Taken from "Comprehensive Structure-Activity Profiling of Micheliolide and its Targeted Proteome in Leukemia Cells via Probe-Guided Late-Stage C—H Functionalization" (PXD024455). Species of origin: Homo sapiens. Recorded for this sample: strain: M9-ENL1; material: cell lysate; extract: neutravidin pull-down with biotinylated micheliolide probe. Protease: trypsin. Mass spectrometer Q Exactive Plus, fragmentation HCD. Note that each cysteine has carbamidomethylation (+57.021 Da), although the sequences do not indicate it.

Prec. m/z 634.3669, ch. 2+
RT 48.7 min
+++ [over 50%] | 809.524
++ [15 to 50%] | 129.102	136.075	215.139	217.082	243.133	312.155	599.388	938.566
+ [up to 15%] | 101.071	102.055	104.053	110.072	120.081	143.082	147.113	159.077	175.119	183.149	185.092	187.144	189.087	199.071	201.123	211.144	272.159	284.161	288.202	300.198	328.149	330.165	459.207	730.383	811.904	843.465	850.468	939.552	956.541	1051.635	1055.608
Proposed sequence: DTLEPLPTILR (99%)
Modifications: none | Molecular formula: C57H98N14O18 | Calculated mass: 1266.7184 Da | Error: +0.7 ppm | Share of listed intensity explained: 73% | Bond coverage: 6 of 10 | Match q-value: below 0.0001 | Species: Homo sapiens | Measured neutral mass: 1266.719 Da | Residues the ladder does not order: D1-T2, P5-L6, P7-I9
Assignments: 175.119 is y1, 288.202 is y2, 599.388 is y5, 300.198 is y5++, 809.524 is y7, 938.566 is y8, 217.082 is b2, 330.165 is b3, 459.207 is b4, 199.071 is b2-H2O, 312.155 is b3-H2O, 189.087 is a2, 183.149 is int PL-CO, 187.144 is int TL-CO, 211.144 is int PL, 215.139 is int TL, 243.133 is int LE, 102.055 is E immonium